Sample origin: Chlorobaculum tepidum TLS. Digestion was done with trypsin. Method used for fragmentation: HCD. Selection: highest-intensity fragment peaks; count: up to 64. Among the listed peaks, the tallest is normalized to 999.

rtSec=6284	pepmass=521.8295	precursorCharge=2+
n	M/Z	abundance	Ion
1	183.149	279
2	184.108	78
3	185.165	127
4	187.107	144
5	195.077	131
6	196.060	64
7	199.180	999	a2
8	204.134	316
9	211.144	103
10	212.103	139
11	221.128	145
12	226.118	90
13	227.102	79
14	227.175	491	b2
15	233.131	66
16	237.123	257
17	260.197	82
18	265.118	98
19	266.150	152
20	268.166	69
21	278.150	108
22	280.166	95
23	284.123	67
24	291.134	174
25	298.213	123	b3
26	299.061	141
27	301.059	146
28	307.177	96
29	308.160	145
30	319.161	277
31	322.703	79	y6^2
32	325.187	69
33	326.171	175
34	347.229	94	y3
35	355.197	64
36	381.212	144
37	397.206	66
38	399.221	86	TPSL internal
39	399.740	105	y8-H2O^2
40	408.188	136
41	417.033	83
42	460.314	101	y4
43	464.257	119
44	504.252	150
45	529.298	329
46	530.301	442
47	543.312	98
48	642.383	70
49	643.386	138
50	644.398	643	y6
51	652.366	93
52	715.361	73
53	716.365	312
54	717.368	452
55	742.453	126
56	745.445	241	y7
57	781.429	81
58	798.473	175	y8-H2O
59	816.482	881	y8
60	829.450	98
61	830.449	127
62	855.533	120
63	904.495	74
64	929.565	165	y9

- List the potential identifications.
  * LLATPSLTVK, 0.99